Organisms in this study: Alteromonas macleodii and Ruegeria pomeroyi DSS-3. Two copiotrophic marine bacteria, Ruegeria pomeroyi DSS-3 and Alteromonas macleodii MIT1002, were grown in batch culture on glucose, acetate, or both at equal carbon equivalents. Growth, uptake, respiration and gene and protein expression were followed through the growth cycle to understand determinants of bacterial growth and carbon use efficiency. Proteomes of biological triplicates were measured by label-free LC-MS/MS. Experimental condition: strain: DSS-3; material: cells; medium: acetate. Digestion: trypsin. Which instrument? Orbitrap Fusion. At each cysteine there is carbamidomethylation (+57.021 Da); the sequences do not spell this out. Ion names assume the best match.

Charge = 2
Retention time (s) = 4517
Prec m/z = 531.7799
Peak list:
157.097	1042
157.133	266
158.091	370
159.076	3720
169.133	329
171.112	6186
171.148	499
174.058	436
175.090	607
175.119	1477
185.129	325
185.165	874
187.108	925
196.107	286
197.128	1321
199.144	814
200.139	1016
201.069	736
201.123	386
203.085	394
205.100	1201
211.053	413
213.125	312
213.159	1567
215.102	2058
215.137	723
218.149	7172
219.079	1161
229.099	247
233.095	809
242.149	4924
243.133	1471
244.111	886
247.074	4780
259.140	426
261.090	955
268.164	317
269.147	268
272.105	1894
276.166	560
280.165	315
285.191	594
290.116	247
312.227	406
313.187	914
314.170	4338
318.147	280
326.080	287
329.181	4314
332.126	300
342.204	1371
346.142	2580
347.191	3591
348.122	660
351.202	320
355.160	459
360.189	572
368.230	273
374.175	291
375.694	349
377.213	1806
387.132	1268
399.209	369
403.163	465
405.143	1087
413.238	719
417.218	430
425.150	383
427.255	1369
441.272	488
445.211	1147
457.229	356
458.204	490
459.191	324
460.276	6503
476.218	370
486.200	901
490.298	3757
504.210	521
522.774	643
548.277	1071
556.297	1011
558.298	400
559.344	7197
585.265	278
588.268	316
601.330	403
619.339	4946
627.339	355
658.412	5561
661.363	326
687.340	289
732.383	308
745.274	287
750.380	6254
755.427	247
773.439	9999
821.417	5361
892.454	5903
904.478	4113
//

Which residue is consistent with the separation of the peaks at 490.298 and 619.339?
Difference 129.041, in line with glutamate (E) (residue mass 129.043).

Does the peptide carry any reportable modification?
No, none.

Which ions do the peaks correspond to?
ion	m/z
y1 +R	175.119
y2 +T	276.166
y3 +T	377.213
y4 +I	490.298
y5 +E	619.339
y6 +M	750.380
y6²⁺	375.694
y7 +A	821.417
y8 +A	892.454
b2 +GL	171.112
b3 +A	242.149
b4 +A	313.187
y1-NH3	158.091
y2-NH3	259.140
y3-NH3	360.189
y5-H2O	601.330
a4	285.191
precursor-H2O²⁺	522.774
internal AME	332.126
internal MEI	374.175
internal AAME	403.163
internal AMEI	445.211

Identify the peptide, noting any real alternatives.
1. GLAAMEITTR (0.90)
Probably co-isolated: GTMDVVLEAK/2 at m/z 531.78, with b2 159.076, y2 218.149, b3 290.116, y3 347.191, b4 405.143, y4 460.276, b5 504.210, y5 559.344, y6 658.412, y7 773.439, y8 904.478